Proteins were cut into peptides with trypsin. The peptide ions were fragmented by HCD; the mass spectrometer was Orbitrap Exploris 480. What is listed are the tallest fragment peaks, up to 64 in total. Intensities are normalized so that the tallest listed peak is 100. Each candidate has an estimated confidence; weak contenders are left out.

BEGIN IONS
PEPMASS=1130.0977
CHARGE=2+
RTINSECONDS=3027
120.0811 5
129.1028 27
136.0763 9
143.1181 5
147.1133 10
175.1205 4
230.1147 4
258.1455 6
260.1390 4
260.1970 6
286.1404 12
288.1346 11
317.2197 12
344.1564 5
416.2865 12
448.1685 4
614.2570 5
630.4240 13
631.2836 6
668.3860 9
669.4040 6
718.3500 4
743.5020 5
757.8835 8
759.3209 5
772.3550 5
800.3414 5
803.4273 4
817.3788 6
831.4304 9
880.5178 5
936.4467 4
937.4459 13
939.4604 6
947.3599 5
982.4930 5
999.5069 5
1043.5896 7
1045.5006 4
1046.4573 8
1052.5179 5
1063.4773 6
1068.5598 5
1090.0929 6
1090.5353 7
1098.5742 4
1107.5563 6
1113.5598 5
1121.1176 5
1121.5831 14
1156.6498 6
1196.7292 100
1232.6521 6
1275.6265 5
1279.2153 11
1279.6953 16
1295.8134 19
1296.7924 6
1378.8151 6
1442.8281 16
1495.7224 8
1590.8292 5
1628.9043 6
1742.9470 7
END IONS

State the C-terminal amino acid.
Lysine (K).

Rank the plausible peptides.
TWTQNWM(ox)VPENLITIVGLK [very high]

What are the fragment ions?
y1-H2O (129.10), y1 (147.11), internal TQ (230.11), a2 (260.14), y2 (260.20), b2 (288.13), y3 (317.22), internal TQN (344.16), y4 (416.29), internal NWM(ox) (448.17), b5-NH3 (614.26), y6 (630.42), b5 (631.28), y7 (743.50), b6-NH3 (800.34), b7-NH3 (947.36), b8-NH3 (1046.46), b8 (1063.48), precursor-NH3^2 (1121.58), y11 (1196.73), y12 (1295.81), y13 (1442.83), y14 (1628.90), y15 (1742.95)